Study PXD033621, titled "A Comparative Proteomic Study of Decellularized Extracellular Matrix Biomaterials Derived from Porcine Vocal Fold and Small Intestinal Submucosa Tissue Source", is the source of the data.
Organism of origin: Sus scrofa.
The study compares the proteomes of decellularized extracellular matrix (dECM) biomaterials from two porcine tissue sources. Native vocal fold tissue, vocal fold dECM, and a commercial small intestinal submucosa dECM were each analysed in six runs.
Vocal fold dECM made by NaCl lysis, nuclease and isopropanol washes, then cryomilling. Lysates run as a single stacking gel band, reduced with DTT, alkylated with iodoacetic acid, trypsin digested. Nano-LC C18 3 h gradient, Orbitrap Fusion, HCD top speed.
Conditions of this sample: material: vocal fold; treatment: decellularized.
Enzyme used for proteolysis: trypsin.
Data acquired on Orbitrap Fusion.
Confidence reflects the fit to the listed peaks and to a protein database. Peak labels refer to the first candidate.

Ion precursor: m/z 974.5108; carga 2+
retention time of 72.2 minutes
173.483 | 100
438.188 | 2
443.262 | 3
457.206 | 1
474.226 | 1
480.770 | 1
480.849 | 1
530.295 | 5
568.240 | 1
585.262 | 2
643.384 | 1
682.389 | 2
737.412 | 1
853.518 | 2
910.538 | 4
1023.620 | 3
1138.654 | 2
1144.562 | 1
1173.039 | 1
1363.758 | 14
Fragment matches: 443.262 y4, 457.206 b5, 530.295 y5, 568.240 b6-NH3, 585.262 b6, 643.384 y6, 682.389 y14++, 737.412 y15-H2O++, 853.518 y8, 910.538 y9, 1023.620 y10, 1138.654 y11, 1363.758 y14
Candidate sequences:
- VNAGDQPGADLGPLISPQAK - very likely
Precursor mass error: +0.5 ppm; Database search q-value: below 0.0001